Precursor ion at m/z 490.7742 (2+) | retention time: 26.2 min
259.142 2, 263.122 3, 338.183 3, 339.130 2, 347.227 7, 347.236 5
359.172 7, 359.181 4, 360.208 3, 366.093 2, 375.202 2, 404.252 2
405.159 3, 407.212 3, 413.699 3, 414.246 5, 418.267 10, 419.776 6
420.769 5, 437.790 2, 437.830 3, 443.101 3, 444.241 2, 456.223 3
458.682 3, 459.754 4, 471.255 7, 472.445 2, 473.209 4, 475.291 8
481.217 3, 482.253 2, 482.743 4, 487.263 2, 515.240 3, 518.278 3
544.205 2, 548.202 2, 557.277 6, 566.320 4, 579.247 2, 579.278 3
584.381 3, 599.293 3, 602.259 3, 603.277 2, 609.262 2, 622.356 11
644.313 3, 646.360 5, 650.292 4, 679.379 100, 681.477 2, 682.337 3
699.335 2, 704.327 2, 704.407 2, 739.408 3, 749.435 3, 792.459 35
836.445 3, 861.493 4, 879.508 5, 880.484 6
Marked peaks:
347.23 y3 +TVK
418.27 y4 +A
475.29 y5 +G
622.36 y6 +F
679.38 y7 +G
792.46 y8 +I
879.51 y9 +S
861.49 y9-18
482.25 parent-17^2
375.20 IGFG internal
Hits:
#1 TSIGFGATVK, 0.99
Modifications: none
Chemical formula: C44H73N11O14
Calculated mass: 979.5338 Da
Intensity explained: 51%
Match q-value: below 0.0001
Organism: Brucella abortus

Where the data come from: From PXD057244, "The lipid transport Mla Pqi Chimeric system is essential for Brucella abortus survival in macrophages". The analysed material came from Brucella abortus. Sample details: material: cell lysate; extract: Strep-tag affinity pull-down of MpcA (MagStrep XT beads). Digest: trypsin. Mass spectrometer: timsTOF Pro.